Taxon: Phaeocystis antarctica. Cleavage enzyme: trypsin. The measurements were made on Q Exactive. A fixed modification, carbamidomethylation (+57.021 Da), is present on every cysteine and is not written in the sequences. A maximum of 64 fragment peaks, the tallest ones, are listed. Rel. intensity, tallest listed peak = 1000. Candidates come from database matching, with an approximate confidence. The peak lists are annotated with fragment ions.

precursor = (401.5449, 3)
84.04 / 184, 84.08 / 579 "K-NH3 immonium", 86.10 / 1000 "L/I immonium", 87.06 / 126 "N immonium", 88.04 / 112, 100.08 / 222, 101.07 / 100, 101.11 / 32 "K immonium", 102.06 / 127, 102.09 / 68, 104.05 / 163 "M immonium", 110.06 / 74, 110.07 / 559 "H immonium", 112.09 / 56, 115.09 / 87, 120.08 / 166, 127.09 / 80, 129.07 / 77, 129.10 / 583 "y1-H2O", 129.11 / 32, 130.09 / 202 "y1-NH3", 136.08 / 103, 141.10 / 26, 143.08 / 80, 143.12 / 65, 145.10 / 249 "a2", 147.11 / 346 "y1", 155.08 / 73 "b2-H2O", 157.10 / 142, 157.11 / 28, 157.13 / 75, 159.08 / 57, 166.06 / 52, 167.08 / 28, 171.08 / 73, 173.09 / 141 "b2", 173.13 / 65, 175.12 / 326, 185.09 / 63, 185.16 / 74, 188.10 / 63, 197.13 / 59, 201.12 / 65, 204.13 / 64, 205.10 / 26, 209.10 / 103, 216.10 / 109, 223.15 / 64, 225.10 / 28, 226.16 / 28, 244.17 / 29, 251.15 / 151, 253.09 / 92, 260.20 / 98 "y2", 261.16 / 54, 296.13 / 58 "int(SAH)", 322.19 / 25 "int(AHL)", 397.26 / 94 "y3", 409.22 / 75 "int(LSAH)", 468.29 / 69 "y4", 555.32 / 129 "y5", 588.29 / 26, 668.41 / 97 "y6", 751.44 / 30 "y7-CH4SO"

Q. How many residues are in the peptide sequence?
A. 11 residues.

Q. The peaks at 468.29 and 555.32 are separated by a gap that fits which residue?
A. The two peaks differ by 87.03; this matches serine (S), residue mass 87.03.

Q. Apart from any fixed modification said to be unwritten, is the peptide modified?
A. Yes, record oxidation on M5.

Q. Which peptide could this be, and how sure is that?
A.
#1 ATNTM[Oxidation]LSAHLK	99%

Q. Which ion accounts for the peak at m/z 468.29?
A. The peak at m/z 468.29 belongs to y4, i.e. the last 4 residues (AHLK), charge 1+.

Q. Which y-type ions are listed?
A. y1, y2, y3, y4, y5 and y6.

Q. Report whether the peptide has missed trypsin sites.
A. None were missed.